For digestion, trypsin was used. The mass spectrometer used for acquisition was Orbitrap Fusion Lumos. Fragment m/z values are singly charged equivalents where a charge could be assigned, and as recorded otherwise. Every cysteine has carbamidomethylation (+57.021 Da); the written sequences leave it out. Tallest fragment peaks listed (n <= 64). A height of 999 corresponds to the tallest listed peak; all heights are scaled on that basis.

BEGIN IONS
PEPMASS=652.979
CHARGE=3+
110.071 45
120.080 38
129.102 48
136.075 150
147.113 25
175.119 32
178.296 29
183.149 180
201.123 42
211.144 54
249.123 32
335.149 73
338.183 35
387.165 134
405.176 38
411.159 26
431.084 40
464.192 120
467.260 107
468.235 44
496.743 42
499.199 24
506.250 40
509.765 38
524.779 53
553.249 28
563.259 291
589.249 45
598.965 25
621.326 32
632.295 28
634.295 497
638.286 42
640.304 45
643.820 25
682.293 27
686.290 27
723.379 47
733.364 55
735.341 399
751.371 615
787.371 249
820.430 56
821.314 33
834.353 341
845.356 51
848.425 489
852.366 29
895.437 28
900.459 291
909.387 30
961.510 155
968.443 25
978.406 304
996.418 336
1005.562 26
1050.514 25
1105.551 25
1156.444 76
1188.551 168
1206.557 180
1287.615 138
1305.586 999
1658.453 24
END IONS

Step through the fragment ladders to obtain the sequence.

At charge 3+, a precursor m/z of 652.979 gives a neutral mass of 1955.915 Da.

y ions, from the C-terminus, starting at water plus a proton (19.018):
y1 175.119: +156.101 = R
y2 335.149: +160.030 = C(+57.02)
y3 464.192: +129.043 = E
y4 563.259: +99.067 = V
y5 634.295: +71.036 = A
y ion 852.366: +218.071 = a gap that could be A + M(+15.99), or M + S
y ion 909.387: +57.021 = G
y ion 996.418: +87.031 = S
y ion 1206.557: +210.139 = a gap that could be L/I + P
Last y ion to whole peptide (MH+): 750.37 = an unresolved gap

Reading the b ions from the N-terminus, with a proton (1.007) as the start:
b ion 638.286: +637.279 = an unresolved gap
b ion 751.371: +113.085 = L/I
b ion 848.425: +97.054 = P
b ion 961.510: +113.085 = L/I

That gives [637.279 Da]LPLSG[218.071 Da]AVECR; these steps do not settle the rest. L = Leu or Ile.

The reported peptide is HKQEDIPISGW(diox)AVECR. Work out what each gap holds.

Gap 637.279 -> HKQED (637.282)
Gap 218.071 -> W(diox) (218.069)
Calculated mass 1955.916 Da; observed 1955.915 Da.

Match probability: 0.90
Labelled peaks: 110.071 imm. H, 175.119 y1, 183.149 int IP-CO, 201.123 int IS, 211.144 int IP, 335.149 y2, 464.192 y3, 524.779 b9²⁺, 563.259 y4, 634.295 y5, 638.286 b5, 723.379 a6, 733.364 b6-H2O, 751.371 b6, 820.430 a7, 834.353 y6-H2O, 848.425 b7, 852.366 y6, 909.387 y7, 961.510 b8, 978.406 y8-H2O, 996.418 y8, 1188.551 y10-H2O, 1206.557 y10